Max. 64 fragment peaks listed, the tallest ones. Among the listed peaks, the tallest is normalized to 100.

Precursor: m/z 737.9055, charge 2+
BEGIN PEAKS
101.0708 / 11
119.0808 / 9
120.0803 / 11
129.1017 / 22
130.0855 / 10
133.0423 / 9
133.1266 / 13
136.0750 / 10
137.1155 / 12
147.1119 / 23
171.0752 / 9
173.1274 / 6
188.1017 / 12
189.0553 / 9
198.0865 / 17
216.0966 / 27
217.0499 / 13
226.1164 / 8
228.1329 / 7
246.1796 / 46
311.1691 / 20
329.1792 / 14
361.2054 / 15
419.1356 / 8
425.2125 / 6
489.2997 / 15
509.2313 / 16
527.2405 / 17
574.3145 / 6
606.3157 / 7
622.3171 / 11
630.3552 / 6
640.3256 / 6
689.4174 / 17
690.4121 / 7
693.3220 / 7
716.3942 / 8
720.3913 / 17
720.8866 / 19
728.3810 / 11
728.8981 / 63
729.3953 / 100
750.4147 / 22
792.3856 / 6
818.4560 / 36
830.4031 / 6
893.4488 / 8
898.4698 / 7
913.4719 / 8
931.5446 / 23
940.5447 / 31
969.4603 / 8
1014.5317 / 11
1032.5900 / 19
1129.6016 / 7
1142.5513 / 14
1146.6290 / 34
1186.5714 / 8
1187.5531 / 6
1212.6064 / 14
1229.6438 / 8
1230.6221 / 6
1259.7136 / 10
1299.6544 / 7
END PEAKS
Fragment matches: {"147.1119": "y1 +K", "246.1796": "y2 +V", "361.2054": "y3 +D", "489.2997": "y4 +K", "689.4174": "y6 +SL", "818.4560": "y7 +E", "931.5446": "y8 +I", "1032.5900": "y9 +T", "1146.6290": "y10 +N", "1259.7136": "y11 +I", "630.3552": "y11²⁺", "216.0966": "b2 +QS", "329.1792": "b3 +I", "129.1017": "y1-H2O", "130.0855": "y1-NH3", "1129.6016": "y10-NH3", "198.0865": "b2-H2O", "311.1691": "b3-H2O", "425.2125": "b4-H2O", "527.2405": "b5-NH3", "640.3256": "b6-NH3", "1212.6064": "b11-NH3", "606.3157": "b11-H2O²⁺", "101.0708": "a1", "188.1017": "a2", "728.8981": "precursor-H2O²⁺", "729.3953": "precursor-NH3²⁺", "228.1329": "int. IN"}
Top hit: QSINTIESLKDVK
Confidence: 0.99
Modified residues: none | Formula: C63H111N17O23 | Error: -5.0 ppm | Intensity explained: 62% | Cleavages seen: 10 of 12 | Order not fixed by the main ion series: Q1-S2, S8-L9

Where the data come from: Organism of origin: Homo sapiens. Sample details: extract: whole proteome; method: triplex SILAC (light/medium/heavy), basic reversed-phase fractionation, Q Exactive; silac mix: light lenalidomide 1 uM, medium lenalidomide 10 uM, heavy DMSO; fraction: 23. The digest was prepared with trypsin. The peptide ions were fragmented by HCD.